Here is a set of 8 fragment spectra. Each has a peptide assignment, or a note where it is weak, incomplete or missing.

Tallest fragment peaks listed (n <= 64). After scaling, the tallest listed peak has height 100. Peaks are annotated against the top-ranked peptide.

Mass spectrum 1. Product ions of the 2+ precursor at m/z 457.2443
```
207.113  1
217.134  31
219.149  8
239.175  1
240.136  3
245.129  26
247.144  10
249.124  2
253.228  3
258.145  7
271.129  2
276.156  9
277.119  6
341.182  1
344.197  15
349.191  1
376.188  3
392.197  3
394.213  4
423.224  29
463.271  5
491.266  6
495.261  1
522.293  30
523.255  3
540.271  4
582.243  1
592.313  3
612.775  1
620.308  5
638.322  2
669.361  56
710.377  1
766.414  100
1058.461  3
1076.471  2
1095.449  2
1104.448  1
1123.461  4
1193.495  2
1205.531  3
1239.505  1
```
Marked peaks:
766.414	y6
669.361	y5
217.134	a2
522.293	y4
423.224	y3
245.129	b2
344.197	int PFV
247.144	int FV
276.156	y2
219.149	int FV-CO
258.145	y2-H2O
491.266	b4
277.119	int FE
463.271	a4
620.308	int PFVFE
394.213	int FVF
392.197	b3
523.255	int FVFE
376.188	int VFE
249.124	int FE-CO
Candidate sequences:
- FPFVFEK, 0.99
Mods: none | Mass error: -0.5 ppm | Share of listed intensity explained: 89% | Bond coverage: 5 of 6 | Protein: Pyruvate kinase 1 (CDC19, P00549) | Position in protein: 440-446 | Observed mass: 912.474 Da

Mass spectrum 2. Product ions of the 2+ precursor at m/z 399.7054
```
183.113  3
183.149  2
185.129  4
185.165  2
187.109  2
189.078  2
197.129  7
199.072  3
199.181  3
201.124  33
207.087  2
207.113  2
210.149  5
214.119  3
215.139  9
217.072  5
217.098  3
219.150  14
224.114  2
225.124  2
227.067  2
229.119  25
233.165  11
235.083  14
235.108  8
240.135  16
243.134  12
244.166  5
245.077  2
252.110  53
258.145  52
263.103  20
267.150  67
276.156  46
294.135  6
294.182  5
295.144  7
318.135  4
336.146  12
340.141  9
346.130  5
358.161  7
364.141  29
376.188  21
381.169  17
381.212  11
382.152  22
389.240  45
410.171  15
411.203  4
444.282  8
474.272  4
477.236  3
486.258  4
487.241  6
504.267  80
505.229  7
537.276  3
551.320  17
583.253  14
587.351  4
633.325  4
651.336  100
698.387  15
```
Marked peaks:
651.336	y6
504.267	y5
267.150	a2
258.145	y3-H2O
276.156	y3
389.240	y4
201.124	int IS
229.119	int DI
376.188	int FDI
263.103	int FD
410.171	b3
235.108	int FD-CO
295.144	b2
633.325	y6-H2O
486.258	y5-H2O
183.113	int IS-H2O
Candidate sequences:
- FFDIISG, 0.95
Mods: none | Mass error: +0.4 ppm | Share of listed intensity explained: 57% | Bond coverage: 4 of 6 | Protein: Helicase SEN1 (SEN1, Q00416) | Position in protein: 1699-1705 | Observed mass: 797.396 Da

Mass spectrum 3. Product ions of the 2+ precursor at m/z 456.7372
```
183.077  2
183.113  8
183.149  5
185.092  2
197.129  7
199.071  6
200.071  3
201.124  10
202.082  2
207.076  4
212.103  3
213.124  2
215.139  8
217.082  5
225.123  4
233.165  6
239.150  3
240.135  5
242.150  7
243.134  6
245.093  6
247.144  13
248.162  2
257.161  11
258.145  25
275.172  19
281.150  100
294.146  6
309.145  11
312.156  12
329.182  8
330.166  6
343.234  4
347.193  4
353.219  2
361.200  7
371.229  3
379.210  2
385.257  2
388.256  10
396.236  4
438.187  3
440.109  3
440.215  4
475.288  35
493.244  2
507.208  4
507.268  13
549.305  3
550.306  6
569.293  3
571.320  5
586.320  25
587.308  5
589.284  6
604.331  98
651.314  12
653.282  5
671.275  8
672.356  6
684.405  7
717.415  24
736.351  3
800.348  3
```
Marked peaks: none
Candidate sequences: none found
Observed mass: 911.460 Da

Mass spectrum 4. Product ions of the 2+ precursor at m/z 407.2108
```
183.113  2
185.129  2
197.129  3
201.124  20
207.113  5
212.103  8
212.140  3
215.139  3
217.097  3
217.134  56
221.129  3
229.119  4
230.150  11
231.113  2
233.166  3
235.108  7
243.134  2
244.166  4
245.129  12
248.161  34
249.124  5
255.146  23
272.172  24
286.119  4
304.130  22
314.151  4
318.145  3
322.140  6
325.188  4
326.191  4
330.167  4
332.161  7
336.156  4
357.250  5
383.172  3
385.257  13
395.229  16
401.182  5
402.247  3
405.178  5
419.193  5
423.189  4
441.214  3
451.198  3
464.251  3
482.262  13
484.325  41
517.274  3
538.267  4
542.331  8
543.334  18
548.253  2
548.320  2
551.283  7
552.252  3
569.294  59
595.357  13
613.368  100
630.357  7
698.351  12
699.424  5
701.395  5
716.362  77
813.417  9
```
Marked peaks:
716.362	y6
569.294	y5
217.134	a2
248.161	y2
304.130	int FSS-H2O
395.229	y3
482.262	y4
245.129	b2
698.351	y6-H2O
230.150	y2-H2O
813.417	precursor
235.108	int FS
332.161	b3
551.283	y5-H2O
322.140	int FSS
249.124	int FT
401.182	b4-H2O
207.113	int FS-CO
419.193	b4
336.156	int SFT
423.189	int SSFT
314.151	b3-H2O
318.145	int SFT-H2O
221.129	int FT-CO
464.251	y4-H2O
217.097	int FS-H2O
231.113	int FT-H2O
548.253	b5-H2O
Candidate sequences:
- PFSSFTK, 0.99
Mods: none | Mass error: +0.2 ppm | Share of listed intensity explained: 52% | Bond coverage: 5 of 6 | Protein: Nucleoporin NUP159 (NUP159, P40477) | Position in protein: 746-752 | Observed mass: 812.407 Da

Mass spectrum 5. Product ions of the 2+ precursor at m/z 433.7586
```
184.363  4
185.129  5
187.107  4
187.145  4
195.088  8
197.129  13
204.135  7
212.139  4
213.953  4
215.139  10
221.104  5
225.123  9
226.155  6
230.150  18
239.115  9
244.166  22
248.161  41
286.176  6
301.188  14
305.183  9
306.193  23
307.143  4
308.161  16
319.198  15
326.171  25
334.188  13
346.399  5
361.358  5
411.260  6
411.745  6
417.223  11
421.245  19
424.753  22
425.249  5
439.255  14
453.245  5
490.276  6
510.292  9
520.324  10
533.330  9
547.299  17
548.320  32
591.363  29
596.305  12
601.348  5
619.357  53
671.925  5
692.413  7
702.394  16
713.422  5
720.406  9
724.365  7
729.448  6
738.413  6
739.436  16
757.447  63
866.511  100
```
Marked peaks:
866.511	precursor
619.357	b6
248.161	y2
548.320	b5
591.363	a6
306.193	a3
424.753	precursor-H2O^2
230.150	y2-H2O
702.394	b7-H2O
319.198	y3
301.188	y3-H2O
334.188	b3
417.223	b4-H2O
520.324	a5
720.406	b7
533.330	y5
692.413	a7
411.260	int T(-h2o)ITL
286.176	int TLA
729.448	y7
601.348	b6-H2O
425.249	precursor-NH3^2
221.104	b2
Candidate sequences:
- HT(-h2o)ITLATK, 0.60
- HTIT(-h2o)LATK, 0.25
The fragments leave the site open.
Protein: Coatomer subunit alpha (COP1, P53622) | Position in protein: 513-520 | Observed mass: 865.503 Da

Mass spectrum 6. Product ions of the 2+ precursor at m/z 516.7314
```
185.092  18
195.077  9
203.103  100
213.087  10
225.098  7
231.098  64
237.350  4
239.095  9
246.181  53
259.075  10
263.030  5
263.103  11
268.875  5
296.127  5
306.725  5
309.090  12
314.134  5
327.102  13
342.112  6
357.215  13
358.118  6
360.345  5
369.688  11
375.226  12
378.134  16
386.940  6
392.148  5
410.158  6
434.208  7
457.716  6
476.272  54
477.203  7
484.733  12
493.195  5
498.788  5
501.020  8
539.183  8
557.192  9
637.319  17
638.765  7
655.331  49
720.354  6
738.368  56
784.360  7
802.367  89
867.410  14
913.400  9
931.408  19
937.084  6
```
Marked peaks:
203.103	a2
802.367	y6
231.098	b2
476.272	y4
246.181	y2
931.408	y7
357.215	y3-H2O
327.102	int M(diox)Y
375.226	y3
213.087	b2-H2O
557.192	b4
913.400	y7-H2O
539.183	b4-H2O
784.360	y6-H2O
Candidate sequences:
- TEM(diox)YTEVK, 0.75
Observed mass: 1031.448 Da

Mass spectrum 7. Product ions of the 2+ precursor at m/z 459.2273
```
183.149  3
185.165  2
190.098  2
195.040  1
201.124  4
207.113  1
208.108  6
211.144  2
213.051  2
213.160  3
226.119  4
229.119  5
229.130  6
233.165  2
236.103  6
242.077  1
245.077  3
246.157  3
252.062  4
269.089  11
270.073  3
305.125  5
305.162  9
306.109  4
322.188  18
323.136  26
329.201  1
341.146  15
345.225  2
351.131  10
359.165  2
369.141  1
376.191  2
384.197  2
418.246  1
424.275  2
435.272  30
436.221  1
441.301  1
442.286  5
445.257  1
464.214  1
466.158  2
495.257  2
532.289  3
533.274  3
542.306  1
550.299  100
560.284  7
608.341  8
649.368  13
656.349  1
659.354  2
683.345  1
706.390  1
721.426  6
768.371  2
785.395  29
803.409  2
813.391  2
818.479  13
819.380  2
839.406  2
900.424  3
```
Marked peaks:
550.299	y4
435.272	y3
322.188	y2
649.368	y5
269.089	b3
351.131	b4-NH3
305.162	y2-NH3
229.119	int DI
201.124	int DI-CO
252.062	b3-NH3
533.274	y4-NH3
532.289	y4-H2O
803.409	y7-NH3
376.191	int DIF
466.158	b5-NH3
706.390	y6
195.040	b2-NH3
418.246	y3-NH3
Candidate sequences:
- D(-h2o)NGVDIFR, 0.90
Mods: dehydration on D1 | Mass error: -0.3 ppm | Share of listed intensity explained: 52% | Bond coverage: 5 of 7 | Observed mass: 916.440 Da

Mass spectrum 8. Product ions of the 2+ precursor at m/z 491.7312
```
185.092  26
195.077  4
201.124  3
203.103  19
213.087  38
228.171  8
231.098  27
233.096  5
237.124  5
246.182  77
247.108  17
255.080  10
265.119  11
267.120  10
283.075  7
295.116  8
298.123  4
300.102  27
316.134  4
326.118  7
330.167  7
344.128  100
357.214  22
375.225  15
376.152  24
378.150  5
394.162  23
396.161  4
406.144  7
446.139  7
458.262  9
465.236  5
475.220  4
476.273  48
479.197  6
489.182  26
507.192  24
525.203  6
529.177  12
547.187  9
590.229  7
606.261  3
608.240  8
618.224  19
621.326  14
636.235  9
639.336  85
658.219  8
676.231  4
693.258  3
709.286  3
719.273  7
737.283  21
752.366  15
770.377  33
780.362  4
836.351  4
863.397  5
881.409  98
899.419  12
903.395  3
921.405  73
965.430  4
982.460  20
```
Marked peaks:
344.128	b3
881.409	y7
639.336	y5
246.182	y2
476.273	y4
213.087	b2
770.377	y6
231.098	int TE
185.092	a2
489.182	b4-H2O
507.192	b4
376.152	int YTE-H2O
394.162	int YTE
357.214	y3-H2O
737.283	b6
982.460	precursor
203.103	int TE-CO
247.108	int YT-H2O
752.366	y6-H2O
375.225	y3
621.326	y5-H2O
265.119	int YT
267.120	int MY-CO
458.262	y4-H2O
295.116	int MY
228.171	y2-H2O
608.240	b5
590.229	b5-H2O
406.144	int E(-h2o)MY
719.273	b6-H2O
330.167	int TEV
326.118	b3-H2O
479.197	a4
525.203	int MYTE
378.150	int MYT-H2O
863.397	y7-H2O
237.124	int YT-CO
195.077	b2-H2O
396.161	int MYT
316.134	a3
836.351	b7
709.286	a6
Candidate sequences:
- TE(-h2o)MYTEVK, 0.65
- T(-h2o)EMYTEVK, 0.25
The fragments leave the site open.
Protein: Acetyl-CoA carboxylase (ACC1, Q00955) | Position in protein: 1454-1461 | Observed mass: 981.448 Da

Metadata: The material is from Saccharomyces cerevisiae. Digest: trypsin. Instrument used: Orbitrap Fusion Lumos. Fragments with a clear isotope pattern were recalculated as singly charged ions.